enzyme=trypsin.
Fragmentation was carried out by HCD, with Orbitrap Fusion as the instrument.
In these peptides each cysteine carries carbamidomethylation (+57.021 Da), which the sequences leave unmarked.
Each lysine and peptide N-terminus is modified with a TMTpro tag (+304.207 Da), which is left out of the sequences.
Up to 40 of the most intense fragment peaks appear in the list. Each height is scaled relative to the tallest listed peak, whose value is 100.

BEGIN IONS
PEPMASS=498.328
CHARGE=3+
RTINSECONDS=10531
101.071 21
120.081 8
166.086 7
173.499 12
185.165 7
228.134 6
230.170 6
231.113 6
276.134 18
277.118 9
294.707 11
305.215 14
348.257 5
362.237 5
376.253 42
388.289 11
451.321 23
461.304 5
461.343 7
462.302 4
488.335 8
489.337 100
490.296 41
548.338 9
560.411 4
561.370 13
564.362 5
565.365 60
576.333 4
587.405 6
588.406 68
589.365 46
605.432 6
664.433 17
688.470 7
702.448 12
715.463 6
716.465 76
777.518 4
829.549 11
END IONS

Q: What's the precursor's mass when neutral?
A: 1491.962 Da, i.e. (m/z − 1.00728) × 3.

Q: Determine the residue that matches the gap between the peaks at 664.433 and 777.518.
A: Difference 113.085, in line with leucine or isoleucine (L/I) (residue mass 113.084).

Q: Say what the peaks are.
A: y1 = 451.321; y2 = 565.365; y3 = 664.433; y4 = 777.518; b1 = 376.253; b2 = 489.337; b3 = 588.406; b4 = 716.465; b5 = 829.549; y2-NH3 = 548.338; a1 = 348.257; a2 = 461.343; a3 = 560.411; a4 = 688.470; int. VQ = 228.134; Imm-Q = 101.071; tag ion = 305.215

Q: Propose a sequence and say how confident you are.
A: AIVQLVNK (confidence 0.99)

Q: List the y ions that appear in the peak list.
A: y1, y2, y3 and y4.

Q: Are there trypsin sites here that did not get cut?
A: The peptide contains none.

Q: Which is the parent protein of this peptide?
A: Platelet-activating factor acetylhydrolase IB subunit alpha1 (Pafah1b3, Q61205), residues 120 to 127.

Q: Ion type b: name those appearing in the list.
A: b1, b2, b3, b4 and b5.